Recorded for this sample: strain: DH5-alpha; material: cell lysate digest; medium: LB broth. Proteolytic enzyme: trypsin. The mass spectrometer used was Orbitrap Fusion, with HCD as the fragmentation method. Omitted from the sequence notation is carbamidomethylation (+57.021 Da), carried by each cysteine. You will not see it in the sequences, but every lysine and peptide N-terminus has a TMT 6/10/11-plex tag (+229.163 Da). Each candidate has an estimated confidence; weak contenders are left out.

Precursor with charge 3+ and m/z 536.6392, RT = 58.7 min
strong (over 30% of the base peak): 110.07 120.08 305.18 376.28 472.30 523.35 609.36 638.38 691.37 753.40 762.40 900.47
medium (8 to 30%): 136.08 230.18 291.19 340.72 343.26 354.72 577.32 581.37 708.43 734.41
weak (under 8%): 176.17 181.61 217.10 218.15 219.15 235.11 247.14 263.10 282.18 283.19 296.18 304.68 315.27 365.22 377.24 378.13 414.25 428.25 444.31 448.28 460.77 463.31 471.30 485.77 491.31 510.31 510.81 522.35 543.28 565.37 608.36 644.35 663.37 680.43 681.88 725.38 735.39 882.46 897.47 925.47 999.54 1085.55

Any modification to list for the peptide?
The answer is no.

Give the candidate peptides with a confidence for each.
#1 IEHVFDDFK [99%]

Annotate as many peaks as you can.
110.07 immonium H, 120.08 immonium F, 219.15 int(VF-CO), 235.11 int(FD-CO), 247.14 int(VF), 263.10 int(FD), 296.18 b3-H2O^2, 305.18 b3^2, 315.27 a1, 343.26 b1, 354.72 b4^2, 376.28 y1, 428.25 b5^2, 444.31 a2, 472.30 b2, 485.77 b6^2, 523.35 y2, 543.28 b7^2, 581.37 a3, 609.36 b3, 638.38 y3, 680.43 a4, 708.43 b4, 735.39 y4-H2O, 753.40 y4, 882.46 y5-H2O, 900.47 y5, 999.54 y6, 1085.55 b7

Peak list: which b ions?
b1, b2, b3, b4, b5, b6 and b7.